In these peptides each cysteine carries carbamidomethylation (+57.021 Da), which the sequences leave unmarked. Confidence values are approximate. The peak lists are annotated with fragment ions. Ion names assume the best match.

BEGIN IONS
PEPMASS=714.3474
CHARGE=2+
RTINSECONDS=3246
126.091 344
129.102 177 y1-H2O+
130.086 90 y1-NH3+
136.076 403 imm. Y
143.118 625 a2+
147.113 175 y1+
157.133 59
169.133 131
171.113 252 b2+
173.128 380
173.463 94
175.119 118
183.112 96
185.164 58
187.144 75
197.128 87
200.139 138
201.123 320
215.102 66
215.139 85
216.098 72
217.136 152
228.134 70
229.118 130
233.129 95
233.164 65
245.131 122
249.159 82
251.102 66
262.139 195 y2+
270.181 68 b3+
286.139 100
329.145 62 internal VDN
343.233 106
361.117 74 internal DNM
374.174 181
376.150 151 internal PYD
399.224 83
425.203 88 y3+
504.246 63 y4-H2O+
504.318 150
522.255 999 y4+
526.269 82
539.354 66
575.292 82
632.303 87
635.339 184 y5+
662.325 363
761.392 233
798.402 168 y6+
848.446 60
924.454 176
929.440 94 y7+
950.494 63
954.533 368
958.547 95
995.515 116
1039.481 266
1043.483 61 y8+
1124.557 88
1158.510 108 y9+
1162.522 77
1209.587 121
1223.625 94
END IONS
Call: GIVDNMYLPYDK - near certain, 99%
Modifications: none; Elemental formula: C65H98N14O20S; Monoisotopic mass: 1426.6803 Da; Explained intensity: 40%; Bonds covered: 10 of 11; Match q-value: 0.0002; Order not shown by the fragments: G1-I2

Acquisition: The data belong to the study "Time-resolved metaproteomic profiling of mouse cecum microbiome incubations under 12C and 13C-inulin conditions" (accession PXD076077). Digest: trypsin. Fragment spectra were generated by HCD and measured on Orbitrap Fusion.